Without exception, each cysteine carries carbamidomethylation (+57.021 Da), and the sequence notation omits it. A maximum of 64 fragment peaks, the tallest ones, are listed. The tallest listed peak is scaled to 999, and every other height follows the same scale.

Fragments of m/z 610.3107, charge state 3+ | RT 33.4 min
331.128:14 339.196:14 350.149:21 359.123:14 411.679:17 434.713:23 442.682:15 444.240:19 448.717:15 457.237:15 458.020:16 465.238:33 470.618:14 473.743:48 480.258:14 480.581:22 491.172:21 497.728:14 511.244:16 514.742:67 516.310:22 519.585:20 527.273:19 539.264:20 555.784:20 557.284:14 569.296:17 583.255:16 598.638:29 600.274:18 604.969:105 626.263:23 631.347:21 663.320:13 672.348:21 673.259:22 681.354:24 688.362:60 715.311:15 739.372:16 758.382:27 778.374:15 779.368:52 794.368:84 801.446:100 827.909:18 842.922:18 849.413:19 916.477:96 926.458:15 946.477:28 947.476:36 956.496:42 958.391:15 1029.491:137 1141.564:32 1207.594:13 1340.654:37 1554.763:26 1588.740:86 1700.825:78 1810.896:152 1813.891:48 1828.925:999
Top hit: KINDTFGHDIGDEVLR
Probability: 99%
Formula: C79H125N23O27 | Calculated monoisotopic mass: 1827.9115 Da | Matched intensity: 56% | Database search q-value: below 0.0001 | Source protein: Response regulator PleD (pleD, B8GZM2) | Location: 333-348 | Protein's organism: Caulobacter vibrioides | Precursor neutral mass: 1827.910 Da | Stretches of unproven order: N3-F6, E13-L15
Peak identities: 1828.93: prec+, 801.45: y7+, 916.48: y8+, 794.37: y14++, 1700.83: y15+, 514.74: b9++, 688.36: y6+, 1340.65: y12-H2O+, 1141.56: b10+, 758.38: b7-H2O+, 516.31: y4+, 631.35: y5+, 555.78: y10++, 527.27: y9++, 827.91: b15++, 457.24: b8++, 448.72: b8-NH3++, 331.13: internal-NDT, 339.20: b3-NH3+

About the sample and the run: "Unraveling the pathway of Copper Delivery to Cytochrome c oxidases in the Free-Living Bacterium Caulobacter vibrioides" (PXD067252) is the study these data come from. Sample: Caulobacter vibrioides NA1000. The digesting enzyme was trypsin. Which instrument? timsTOF Pro.